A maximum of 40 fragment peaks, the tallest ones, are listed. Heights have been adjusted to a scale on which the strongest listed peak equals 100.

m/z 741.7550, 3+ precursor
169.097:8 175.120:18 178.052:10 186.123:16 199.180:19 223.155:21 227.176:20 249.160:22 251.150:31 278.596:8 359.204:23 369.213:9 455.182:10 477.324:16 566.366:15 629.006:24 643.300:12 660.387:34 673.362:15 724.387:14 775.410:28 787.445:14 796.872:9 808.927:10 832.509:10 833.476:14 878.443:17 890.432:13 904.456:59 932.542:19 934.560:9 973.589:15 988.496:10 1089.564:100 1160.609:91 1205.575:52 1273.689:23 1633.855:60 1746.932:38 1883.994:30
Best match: ILIHISSSVIAGKEDTVVWR (99%)
Modified residues: none
Mass error: +0.4 ppm
Intensity explained: 67%
Bonds covered: 11 of 19
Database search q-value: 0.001
Source protein: Inactive protein-arginine deiminase type-6 (Padi6, Q8K3V4)
Protein positions: 48-67
Species: Mus musculus
Order not shown by the fragments: S6-V9, G12-K13, T16-W19
Annotation:
m/z 1089.564: y9
m/z 1160.609: y10
m/z 1633.855: y15
m/z 904.456: y7
m/z 1746.932: y16
m/z 660.387: y5
m/z 251.150: int(IH)
m/z 1883.994: y17
m/z 775.410: y6
m/z 1273.689: y11
m/z 223.155: int(IH-CO)
m/z 227.176: b2
m/z 932.542: b9-H2O
m/z 199.180: a2
m/z 175.120: y1
m/z 477.324: b4
m/z 186.123: int(GK)
m/z 833.476: b8-H2O
m/z 808.927: y15-NH3(2+)

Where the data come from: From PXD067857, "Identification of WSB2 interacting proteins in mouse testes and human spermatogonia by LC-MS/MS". The study covers Homo sapiens and Mus musculus. Conditions of this sample: material: spermatogonia cell line lysate; treatment: control IgG pull-down. The proteins were cleaved with trypsin. Note that the instrument was Orbitrap Fusion Lumos. Multiply charged fragments may be listed at their singly charged m/z, since the data were charge-deconvoluted.